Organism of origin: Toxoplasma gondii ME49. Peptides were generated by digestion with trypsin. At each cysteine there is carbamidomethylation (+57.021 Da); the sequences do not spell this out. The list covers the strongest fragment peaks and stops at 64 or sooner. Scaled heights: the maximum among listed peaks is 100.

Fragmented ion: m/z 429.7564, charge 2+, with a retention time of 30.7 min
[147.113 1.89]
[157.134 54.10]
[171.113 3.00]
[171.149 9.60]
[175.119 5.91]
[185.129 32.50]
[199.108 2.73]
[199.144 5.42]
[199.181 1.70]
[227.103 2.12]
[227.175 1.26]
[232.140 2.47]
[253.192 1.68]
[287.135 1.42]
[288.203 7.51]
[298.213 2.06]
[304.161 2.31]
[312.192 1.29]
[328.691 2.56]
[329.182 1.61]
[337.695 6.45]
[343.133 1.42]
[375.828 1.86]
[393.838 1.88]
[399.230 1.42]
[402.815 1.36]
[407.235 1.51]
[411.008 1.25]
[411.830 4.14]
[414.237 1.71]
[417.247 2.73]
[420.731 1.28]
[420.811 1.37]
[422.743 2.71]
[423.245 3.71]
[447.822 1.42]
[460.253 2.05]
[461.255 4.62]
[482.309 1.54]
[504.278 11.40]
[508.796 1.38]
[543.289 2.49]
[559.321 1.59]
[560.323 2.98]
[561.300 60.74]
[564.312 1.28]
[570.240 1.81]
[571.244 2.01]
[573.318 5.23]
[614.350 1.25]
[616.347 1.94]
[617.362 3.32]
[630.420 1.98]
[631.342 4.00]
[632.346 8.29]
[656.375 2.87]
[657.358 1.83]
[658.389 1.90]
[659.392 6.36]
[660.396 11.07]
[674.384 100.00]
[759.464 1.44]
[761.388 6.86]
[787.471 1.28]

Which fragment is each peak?
175.12 y1, 304.16 y2, 417.25 y3, 504.28 y4, 561.30 y5, 674.38 y6, 337.70 y6++, 787.47 y7, 185.13 b2, 298.21 b3, 287.14 y2-NH3, 543.29 y5-H2O, 656.38 y6-H2O, 657.36 y6-NH3, 328.69 y6-H2O++, 329.18 y6-NH3++, 157.13 a2, 171.11 int. LG, 199.18 int. IL-CO, 227.18 int. IL

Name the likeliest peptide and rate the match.
AILGSIER
Confidence: high